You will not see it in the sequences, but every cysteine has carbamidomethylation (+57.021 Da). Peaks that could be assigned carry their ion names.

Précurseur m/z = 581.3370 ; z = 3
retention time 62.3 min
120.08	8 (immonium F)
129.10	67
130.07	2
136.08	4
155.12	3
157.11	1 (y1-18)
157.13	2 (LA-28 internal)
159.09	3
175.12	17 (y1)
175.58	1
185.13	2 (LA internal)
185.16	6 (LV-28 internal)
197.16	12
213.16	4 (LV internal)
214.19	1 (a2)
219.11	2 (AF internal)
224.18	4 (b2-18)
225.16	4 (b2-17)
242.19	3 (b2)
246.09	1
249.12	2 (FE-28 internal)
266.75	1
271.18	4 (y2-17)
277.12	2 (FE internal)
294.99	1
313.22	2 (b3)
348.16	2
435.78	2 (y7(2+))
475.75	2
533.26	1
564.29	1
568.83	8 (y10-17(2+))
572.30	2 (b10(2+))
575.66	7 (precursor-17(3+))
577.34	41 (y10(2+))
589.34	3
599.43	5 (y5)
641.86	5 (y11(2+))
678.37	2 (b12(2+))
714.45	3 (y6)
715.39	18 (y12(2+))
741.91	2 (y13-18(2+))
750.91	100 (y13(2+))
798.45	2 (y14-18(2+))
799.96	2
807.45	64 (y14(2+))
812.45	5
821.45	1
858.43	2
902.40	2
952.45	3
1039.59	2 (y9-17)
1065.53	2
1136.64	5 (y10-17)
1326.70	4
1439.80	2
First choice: KLAFEPGERDLVVLR (99%)
Mods: none
Calculated mass: 1740.9887 Da
Error: +0.3 ppm
Intensity explained: 72%
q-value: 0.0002
Neutral mass: 1740.989 Da

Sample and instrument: Digest: trypsin. Measurements were performed with Q Exactive HF as the instrument.